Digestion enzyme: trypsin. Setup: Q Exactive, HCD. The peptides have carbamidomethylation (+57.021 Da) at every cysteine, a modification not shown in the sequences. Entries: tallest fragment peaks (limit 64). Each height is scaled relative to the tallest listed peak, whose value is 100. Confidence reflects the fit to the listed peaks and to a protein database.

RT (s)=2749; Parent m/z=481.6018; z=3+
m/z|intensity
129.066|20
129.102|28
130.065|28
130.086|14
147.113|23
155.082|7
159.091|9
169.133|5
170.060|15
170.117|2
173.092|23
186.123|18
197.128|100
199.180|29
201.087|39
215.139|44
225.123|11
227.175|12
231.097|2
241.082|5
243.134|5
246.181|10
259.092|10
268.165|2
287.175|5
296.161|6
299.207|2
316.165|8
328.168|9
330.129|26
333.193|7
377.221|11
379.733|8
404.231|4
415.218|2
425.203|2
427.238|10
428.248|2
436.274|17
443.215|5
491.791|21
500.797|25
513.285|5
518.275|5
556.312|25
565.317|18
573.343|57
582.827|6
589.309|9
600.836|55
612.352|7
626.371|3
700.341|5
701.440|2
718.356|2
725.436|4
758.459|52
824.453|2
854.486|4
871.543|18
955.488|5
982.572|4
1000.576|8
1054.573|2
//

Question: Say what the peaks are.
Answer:
- 147.11: y1 +K
- 246.18: y2 +V
- 377.22: y3 +M
- 573.34: y5 +PV
- 287.18: y5^2+
- 701.44: y6 +K
- 758.46: y7 +G
- 379.73: y7^2+
- 871.54: y8 +I
- 436.27: y8^2+
- 1000.58: y9 +E
- 500.80: y9^2+
- 565.32: y10^2+ +E
- 600.84: y11^2+ +A
- 243.13: b2 +EI
- 443.22: b4 +AE
- 129.10: y1-H2O
- 130.09: y1-NH3
- 556.31: y5-NH3
- 982.57: y9-H2O
- 491.79: y9-H2O^2+
- 225.12: b2-H2O
- 296.16: b3-H2O
- 425.20: b4-H2O
- 215.14: a2
- 415.22: a4
- 169.13: int(PV-CO)
- 173.09: int(AE-CO)
- 186.12: int(GK)
- 197.13: int(PV)
- 201.09: int(AE)
- 231.10: int(EE-CO)
- 241.08: int(EE-H2O)
- 259.09: int(EE)
- 299.21: int(IGK)
- 328.17: int(PVM)
- 330.13: int(AEE)
- 427.24: int(PVMV)
- 428.25: int(EIGK)

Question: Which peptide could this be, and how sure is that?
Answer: EIAEEIGKPVMVK
Confidence: 0.99

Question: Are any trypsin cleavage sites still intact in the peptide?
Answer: Missed sites: 0.

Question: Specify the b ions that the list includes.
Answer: b2 and b4.

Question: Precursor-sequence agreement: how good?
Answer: The error is -1.0 ppm relative to the theoretical m/z of 481.6023.